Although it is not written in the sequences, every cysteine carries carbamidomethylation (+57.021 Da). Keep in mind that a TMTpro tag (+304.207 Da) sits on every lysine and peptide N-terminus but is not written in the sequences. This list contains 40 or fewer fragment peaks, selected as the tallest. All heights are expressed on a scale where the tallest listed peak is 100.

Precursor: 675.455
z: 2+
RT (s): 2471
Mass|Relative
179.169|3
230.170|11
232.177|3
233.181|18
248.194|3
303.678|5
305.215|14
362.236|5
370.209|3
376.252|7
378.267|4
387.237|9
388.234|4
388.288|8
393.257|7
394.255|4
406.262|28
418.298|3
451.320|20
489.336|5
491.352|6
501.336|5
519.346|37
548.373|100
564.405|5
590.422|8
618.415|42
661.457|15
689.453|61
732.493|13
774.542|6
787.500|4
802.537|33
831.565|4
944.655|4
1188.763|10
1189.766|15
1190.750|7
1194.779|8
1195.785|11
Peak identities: 451.320 is y1, 548.373 is y2, 661.457 is y3, 732.493 is y4, 831.565 is y5, 944.655 is y6, 406.262 is b1, 519.346 is b2, 618.415 is b3, 689.453 is b4, 802.537 is b5, 501.336 is b2-H2O, 378.267 is a1, 491.352 is a2, 590.422 is a3, 774.542 is a5, 305.215 is intact tag
Proposed peptide: TLVALPK (high)
PTMs: only the fixed ones
Molecular formula: C51[13C]14H114N10[15N]4O15
Monoisotopic mass: 1348.8939 Da
Cleavages seen: 6 of 6
Protein's organism: Homo sapiens
Precursor neutral mass: 1348.895 Da

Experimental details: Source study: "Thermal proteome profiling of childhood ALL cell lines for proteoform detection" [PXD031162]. Organism: Homo sapiens. The sample: material: cells; health: childhood B cell precursor acute lymphoblastic leukemia; extract: soluble protein after heat treatment; fraction: 56. The proteins were cleaved with trypsin. The mass spectrometer used was Q Exactive HF, with HCD as the fragmentation method.